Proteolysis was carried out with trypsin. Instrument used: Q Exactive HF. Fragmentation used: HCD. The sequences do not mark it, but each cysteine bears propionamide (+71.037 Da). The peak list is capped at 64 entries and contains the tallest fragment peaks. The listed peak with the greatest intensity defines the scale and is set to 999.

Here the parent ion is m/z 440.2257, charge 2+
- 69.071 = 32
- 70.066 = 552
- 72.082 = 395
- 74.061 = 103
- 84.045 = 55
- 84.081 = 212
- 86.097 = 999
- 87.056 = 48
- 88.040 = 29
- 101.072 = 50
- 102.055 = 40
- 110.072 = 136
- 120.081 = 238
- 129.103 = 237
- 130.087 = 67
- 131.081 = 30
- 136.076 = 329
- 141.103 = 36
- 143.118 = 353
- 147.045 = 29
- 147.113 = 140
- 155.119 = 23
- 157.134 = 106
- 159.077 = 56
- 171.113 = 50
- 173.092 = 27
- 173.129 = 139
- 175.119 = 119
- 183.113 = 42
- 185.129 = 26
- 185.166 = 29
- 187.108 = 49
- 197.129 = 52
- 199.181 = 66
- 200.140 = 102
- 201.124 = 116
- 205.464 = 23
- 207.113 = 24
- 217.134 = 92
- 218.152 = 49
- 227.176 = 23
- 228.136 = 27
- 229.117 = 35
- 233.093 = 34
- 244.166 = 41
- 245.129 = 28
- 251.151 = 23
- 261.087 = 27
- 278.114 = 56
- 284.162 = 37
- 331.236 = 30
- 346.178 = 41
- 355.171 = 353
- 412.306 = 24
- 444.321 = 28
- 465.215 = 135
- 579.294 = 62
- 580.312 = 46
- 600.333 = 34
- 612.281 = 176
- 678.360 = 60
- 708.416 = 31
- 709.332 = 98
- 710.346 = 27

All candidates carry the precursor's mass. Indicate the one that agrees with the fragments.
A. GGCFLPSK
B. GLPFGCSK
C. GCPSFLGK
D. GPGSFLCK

Candidate B. The b and y ions that match come to 1 for A, 6 for B, 1 for C and 1 for D.

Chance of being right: 95%
Identified fragments:
y1: 147.113
y4: 465.215
y5: 612.281
y6: 709.332
y6^2: 355.171
b2: 171.113
y1-18: 129.103
y1-17: 130.087
a2: 143.118
internal-PF-28: 217.134
internal-PF: 245.129
imm. P: 70.066
imm. K-17: 84.081
imm. L/I: 86.097
imm. F: 120.081